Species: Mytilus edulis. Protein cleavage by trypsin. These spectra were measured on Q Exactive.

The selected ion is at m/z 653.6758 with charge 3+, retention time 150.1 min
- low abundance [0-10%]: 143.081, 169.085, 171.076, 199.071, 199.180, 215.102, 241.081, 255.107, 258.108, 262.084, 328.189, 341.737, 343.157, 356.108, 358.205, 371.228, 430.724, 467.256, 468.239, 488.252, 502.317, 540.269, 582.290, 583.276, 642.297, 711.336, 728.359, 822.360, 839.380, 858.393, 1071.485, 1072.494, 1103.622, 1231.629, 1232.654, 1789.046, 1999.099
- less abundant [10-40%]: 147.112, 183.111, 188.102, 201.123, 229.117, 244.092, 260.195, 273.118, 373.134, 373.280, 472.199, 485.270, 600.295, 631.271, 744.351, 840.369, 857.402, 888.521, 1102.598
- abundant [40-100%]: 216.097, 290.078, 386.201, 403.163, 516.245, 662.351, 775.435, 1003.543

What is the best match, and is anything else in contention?
NTGLVDQEVDLIC[Carbamidomethyl]EILK
Estimated confidence: 0.99
Other possibilities: -

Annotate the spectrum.
- 147.112: y1
- 260.195: y2
- 373.280: y3
- 502.317: y4
- 662.351: y5
- 775.435: y6
- 888.521: y7
- 1003.543: y8
- 216.097: b2
- 273.118: b3
- 386.201: b4
- 485.270: b5
- 600.295: b6
- 728.359: b7
- 857.402: b8
- 1071.485: b10
- 199.071: b2-NH3
- 255.107: b3-H2O
- 467.256: b5-H2O
- 468.239: b5-NH3
- 582.290: b6-H2O
- 839.380: b8-H2O
- 840.369: b8-NH3
- 188.102: a2
- 358.205: a4
- 201.123: internal-EV-CO
- 215.102: internal-VD
- 229.117: internal-EV
- 244.092: internal-DQ
- 258.108: internal-QE
- 262.084: internal-C[Carbamidomethyl]E-CO
- 290.078: internal-C[Carbamidomethyl]E
- 343.157: internal-VDQ
- 371.228: internal-TGLV
- 373.134: internal-DQE
- 403.163: internal-IC[Carbamidomethyl]E
- 472.199: internal-VDQE
- 516.245: internal-LIC[Carbamidomethyl]E
- 1072.494: b10 isotope

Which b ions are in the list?
b2, b3, b4, b5, b6, b7, b8 and b10.

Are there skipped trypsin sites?
No missed sites.

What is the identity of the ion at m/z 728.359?
The peak at m/z 728.359 is assigned to b7, which represents the first 7 residues (NTGLVDQ), charge 1+.

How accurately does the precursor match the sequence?
The computed m/z is 653.6750; the error is therefore +1.3 ppm.